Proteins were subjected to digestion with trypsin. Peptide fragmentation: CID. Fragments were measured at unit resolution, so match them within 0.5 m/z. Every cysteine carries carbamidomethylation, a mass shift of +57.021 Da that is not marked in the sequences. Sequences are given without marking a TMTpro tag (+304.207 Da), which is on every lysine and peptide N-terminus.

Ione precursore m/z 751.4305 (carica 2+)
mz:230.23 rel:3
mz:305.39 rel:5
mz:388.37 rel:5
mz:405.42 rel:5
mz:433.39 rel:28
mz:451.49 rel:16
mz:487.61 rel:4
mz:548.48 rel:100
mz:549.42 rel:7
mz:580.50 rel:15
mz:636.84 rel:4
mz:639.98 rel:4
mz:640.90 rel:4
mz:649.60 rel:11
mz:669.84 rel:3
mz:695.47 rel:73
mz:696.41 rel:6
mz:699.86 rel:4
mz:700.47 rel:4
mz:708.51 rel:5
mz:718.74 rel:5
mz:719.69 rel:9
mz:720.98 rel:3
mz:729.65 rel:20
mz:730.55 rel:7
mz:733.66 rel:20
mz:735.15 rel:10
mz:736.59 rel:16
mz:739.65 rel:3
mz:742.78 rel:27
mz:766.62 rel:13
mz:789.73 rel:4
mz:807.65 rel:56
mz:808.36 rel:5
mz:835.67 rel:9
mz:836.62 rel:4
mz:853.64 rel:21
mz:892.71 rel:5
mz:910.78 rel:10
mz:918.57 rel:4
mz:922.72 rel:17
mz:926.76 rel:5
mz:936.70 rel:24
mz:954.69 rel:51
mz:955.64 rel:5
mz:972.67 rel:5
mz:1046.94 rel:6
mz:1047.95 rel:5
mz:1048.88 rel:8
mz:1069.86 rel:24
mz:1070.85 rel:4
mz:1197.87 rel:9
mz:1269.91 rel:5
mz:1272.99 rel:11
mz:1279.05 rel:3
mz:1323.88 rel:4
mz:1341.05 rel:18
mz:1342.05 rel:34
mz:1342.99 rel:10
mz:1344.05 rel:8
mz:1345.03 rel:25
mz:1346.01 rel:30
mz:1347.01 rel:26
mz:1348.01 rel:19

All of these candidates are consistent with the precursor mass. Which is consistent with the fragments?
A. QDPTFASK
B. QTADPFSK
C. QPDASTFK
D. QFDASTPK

QFDASTPK, option D.

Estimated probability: 99%
Fragment annotation:
- 548.48: y2
- 695.47: b3
- 807.65: y5
- 954.69: b6
- 433.39: b1
- 742.78: precursor-H2O^2+
- 1069.86: y7
- 936.70: b6-H2O
- 853.64: b5
- 922.72: y6
- 451.49: y1
- 736.59: y4
- 580.50: b2
- 766.62: b4
- 649.60: y3
- 835.67: b5-H2O
- 549.42: y2 13C
- 696.41: b3 13C
- 405.42: a1
- 955.64: b6 13C
- 718.74: y4-H2O
- 1070.85: y7 13C
- 789.73: y5-H2O